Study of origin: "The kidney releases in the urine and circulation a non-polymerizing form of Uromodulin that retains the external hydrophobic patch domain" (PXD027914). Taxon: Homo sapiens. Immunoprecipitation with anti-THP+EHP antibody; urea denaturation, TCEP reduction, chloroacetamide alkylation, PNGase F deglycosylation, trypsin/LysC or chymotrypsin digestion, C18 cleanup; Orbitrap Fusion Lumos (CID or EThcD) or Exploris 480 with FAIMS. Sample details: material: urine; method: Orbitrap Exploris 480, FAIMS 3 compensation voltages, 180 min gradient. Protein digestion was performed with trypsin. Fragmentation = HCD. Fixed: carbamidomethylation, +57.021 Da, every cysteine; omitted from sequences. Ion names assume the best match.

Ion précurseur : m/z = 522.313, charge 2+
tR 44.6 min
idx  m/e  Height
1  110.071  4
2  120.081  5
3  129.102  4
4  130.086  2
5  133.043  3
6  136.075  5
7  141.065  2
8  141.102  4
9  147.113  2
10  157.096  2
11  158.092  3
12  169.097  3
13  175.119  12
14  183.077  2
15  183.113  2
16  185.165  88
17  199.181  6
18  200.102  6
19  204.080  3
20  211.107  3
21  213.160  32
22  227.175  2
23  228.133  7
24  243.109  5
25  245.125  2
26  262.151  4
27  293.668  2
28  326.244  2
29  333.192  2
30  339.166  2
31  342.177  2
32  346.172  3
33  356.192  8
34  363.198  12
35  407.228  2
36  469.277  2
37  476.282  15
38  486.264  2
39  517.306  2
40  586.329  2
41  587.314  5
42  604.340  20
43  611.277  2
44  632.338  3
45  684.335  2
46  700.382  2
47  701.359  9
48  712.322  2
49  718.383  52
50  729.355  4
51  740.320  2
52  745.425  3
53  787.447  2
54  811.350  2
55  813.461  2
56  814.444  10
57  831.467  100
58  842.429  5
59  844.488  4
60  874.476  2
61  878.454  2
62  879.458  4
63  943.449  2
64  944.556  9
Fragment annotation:
m/z 175.119: y1 +R
m/z 262.151: y2 +S
m/z 363.198: y3 +T
m/z 476.282: y4 +L
m/z 604.340: y5 +Q
m/z 718.383: y6 +N
m/z 831.467: y7 +L
m/z 944.556: y8 +I
m/z 213.160: b2 +VI
m/z 326.244: b3 +L
m/z 158.092: y1-NH3
m/z 245.125: y2-NH3
m/z 346.172: y3-NH3
m/z 586.329: y5-H2O
m/z 587.314: y5-NH3
m/z 293.668: y5-H2O 2+
m/z 701.359: y6-NH3
m/z 813.461: y7-H2O
m/z 814.444: y7-NH3
m/z 407.228: y7-H2O 2+
m/z 185.165: a2
m/z 199.181: int(IL-CO)
m/z 227.175: int(IL)
m/z 228.133: int(LN)
m/z 243.109: int(NQ)
m/z 356.192: int(LNQ)
m/z 469.277: int(ILNQ)
Candidates:
* VILNQLTSR	0.99
PTMs: none | Elemental formula: C45H82N14O14 | Intensity explained: 80% | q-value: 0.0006 | Protein: Polymeric immunoglobulin receptor (PIGR, P01833) | Measured neutral mass: 1042.611 Da | Termini: one end was not made by the enzyme